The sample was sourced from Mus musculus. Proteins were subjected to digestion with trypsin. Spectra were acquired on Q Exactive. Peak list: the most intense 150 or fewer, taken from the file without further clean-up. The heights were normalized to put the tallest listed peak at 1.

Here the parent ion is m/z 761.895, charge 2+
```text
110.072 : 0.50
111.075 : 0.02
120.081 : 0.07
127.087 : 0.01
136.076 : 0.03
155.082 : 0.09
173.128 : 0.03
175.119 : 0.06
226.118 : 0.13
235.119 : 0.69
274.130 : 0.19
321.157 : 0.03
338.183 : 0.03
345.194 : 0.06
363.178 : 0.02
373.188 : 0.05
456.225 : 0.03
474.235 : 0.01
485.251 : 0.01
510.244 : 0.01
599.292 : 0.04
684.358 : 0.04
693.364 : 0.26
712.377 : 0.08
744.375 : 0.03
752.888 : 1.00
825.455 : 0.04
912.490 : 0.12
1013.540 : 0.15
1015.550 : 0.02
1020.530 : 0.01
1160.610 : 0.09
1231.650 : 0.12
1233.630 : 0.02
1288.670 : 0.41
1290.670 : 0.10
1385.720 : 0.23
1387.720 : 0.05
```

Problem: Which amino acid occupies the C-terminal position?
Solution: R (arginine).

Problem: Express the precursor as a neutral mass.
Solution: Take the m/z, subtract 1.00728, multiply what remains by 2, and you get 1521.775 Da.

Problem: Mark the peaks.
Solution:
752.888	precursor-H2O++
235.119	b2
110.072	imm H
1288.670	y11
693.364	y12++
1385.720	y12
274.130	b3-H2O
1013.540	y8
226.118	internal PGA
912.490	y7
1231.650	y10
155.082	internal PG
1160.610	y9
712.377	y5
120.081	imm F
175.119	y1
373.188	internal PGAF
599.292	y4
684.358	y12-H2O++
825.455	y6
136.076	imm Y
321.157	y2-NH3
338.183	y2
111.075	imm H isotope
363.178	b4
127.087	internal PG-CO
474.235	internal PGAFT
485.251	y3
510.244	b5
1020.530	b10-H2O

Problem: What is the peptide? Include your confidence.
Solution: HPGAFTSILNFYR
Assignment confidence: 99%
Alternative assignments: none

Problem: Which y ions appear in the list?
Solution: y1, y2, y3, y4, y5, y6, y7, y8, y9, y10, y11 and y12.